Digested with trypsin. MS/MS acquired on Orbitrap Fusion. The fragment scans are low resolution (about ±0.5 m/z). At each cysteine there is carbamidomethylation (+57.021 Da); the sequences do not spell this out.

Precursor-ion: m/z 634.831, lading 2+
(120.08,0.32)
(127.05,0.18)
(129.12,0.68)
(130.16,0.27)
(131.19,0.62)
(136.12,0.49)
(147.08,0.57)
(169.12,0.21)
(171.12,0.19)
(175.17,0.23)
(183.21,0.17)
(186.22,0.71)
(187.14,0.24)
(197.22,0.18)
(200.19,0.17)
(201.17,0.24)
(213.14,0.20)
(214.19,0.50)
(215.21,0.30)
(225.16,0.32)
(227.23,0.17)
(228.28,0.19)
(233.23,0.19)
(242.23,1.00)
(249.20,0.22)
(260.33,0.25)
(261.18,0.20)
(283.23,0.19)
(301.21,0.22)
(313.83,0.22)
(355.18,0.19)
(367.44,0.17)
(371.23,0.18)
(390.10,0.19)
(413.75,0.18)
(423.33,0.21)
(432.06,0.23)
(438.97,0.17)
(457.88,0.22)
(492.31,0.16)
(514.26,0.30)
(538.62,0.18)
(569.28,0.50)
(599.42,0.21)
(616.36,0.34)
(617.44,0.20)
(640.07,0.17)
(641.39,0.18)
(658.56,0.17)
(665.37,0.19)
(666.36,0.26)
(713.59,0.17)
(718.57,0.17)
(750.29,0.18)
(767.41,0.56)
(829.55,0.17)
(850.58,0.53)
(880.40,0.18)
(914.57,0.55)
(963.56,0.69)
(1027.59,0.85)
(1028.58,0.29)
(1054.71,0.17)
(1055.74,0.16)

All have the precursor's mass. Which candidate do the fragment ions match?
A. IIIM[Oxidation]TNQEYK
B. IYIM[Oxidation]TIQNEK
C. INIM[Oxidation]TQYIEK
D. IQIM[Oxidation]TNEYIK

Choose D, IQIM[Oxidation]TNEYIK. b and y ions matched to peaks: 3 for A, 2 for B, 3 for C and 11 for D.

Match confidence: 99%
Annotation: 129.12 y1-H2O; 136.12 Y immonium; 147.08 y1; 214.19 a2; 225.16 b2-NH3; 242.23 b2; 260.33 y2; 355.18 b3; 423.33 y3; 457.88 y7++; 666.36 y5; 767.41 y6; 914.57 y7; 1027.59 y8; 1028.58 y8 iso1